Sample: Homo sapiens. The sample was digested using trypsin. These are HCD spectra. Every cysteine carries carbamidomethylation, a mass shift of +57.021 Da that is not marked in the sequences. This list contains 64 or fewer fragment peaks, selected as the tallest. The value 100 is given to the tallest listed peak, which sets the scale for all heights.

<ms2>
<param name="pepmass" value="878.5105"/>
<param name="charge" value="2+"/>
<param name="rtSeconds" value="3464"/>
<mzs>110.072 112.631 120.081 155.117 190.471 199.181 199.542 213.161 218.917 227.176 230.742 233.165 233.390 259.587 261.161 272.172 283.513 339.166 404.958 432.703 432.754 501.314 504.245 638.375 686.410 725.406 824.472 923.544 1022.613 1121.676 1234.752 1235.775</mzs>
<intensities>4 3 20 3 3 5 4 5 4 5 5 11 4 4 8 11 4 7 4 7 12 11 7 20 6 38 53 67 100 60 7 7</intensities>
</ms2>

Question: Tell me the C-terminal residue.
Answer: That is arginine (R).

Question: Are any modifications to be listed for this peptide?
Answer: No, there is none to report.

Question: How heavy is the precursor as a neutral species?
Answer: The value is 1755.006 Da, the product of (m/z − 1.00728) and 2.

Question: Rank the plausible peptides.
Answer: LFSSSLVVVVSHTKPR
How sure: 0.99

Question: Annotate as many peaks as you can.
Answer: 110.072 immonium H, 120.081 immonium F, 213.161 internal LV, 233.165 a2+, 261.161 b2+, 272.172 y2+, 501.314 y4+, 504.245 b5-H2O+, 638.375 y5+, 725.406 y6+, 824.472 y7+, 923.544 y8+, 1022.613 y9+, 1121.676 y10+, 1234.752 y11+

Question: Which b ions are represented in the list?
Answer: b2.

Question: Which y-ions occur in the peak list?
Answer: y2, y4, y5, y6, y7, y8, y9, y10 and y11.

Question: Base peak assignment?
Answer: m/z 1022.613 is y9+: the last 9 residues (VVVSHTKPR), charge 1+.

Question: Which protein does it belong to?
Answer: WD repeat domain phosphoinositide-interacting protein 1 (WIPI1, Q5MNZ9), residues 66 to 81.